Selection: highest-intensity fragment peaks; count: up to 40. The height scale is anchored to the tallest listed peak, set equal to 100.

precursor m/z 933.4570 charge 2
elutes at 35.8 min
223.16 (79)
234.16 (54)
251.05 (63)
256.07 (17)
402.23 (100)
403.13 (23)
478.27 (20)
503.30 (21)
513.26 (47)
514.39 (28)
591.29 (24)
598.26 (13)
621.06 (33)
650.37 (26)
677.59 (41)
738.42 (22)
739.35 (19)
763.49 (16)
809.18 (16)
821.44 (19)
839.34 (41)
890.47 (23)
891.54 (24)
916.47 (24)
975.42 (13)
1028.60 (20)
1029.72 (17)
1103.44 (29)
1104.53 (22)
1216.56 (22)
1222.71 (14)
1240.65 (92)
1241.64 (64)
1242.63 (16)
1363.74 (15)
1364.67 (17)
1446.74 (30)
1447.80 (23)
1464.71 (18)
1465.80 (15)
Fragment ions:
402.23 → y4
1240.65 → y11
223.16 → a2
1241.64 → y11 M+1
251.05 → b2
234.16 → y2
513.26 → b4
677.59 → y12++
621.06 → y11++
1446.74 → b12-H2O
1103.44 → b9
650.37 → y6
891.54 → y8
1447.80 → b12-H2O M+1
403.13 → y4 M+1
1104.53 → b9 M+1
1216.56 → b10
503.30 → y5
1028.60 → y9
1464.71 → b12
763.49 → y7
1465.80 → b12 M+1
1363.74 → b11
1222.71 → y11-H2O
598.26 → a5
975.42 → b8
Candidates, best first:
* SYFDLPDHQIFTPASK, probability 0.99
Modifications: none
Chemical formula: C87H124N20O26
Explained intensity: 75%
Bond coverage: 10 of 15
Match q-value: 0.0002
Neutral mass: 1864.899 Da
Order not fixed by the main ion series: S1-Y2, F3-D4, P6-D7, P13-A14, S15-K16

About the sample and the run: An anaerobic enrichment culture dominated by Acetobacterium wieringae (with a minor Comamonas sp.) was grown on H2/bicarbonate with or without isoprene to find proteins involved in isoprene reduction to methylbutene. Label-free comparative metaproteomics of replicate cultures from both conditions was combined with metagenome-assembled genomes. Protein digestion was performed with trypsin. These are HCD spectra acquired on Orbitrap Fusion Lumos. MS2 resolution: low (0.5 m/z tolerance).